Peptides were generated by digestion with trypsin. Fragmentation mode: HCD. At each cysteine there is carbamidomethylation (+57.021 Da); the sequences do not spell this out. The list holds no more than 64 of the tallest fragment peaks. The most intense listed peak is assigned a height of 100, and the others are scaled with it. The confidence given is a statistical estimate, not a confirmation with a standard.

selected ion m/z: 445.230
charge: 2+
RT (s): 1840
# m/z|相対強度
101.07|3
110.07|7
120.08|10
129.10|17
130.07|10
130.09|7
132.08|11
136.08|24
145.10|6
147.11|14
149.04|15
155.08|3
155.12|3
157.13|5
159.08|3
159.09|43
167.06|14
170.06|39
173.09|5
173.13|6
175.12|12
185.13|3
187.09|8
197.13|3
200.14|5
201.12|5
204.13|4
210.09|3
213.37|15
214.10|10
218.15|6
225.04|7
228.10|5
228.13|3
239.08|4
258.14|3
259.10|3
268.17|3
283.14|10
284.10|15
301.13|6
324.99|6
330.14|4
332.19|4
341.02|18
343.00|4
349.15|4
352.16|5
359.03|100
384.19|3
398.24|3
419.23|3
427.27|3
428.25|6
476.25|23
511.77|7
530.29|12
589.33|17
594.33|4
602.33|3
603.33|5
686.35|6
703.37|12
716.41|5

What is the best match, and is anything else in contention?
1. WNLGSNAK (confident)

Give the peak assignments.
129.10	y1-18
130.09	y1-17
147.11	y1
159.09	Imm-W
200.14	y2-18
201.12	y2-17
218.15	y2
258.14	internal-LGS
259.10	internal-GSN
284.10	b2-17
301.13	b2
330.14	internal-GSNA
332.19	y3
419.23	y4
476.25	y5
589.33	y6
686.35	y7-17
703.37	y7

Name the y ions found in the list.
y1, y2, y3, y4, y5, y6 and y7.

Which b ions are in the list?
b2.

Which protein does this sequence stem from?
T-cell surface glycoprotein CD3 gamma chain (CD3G, P09693, Homo sapiens), residues 72 to 79.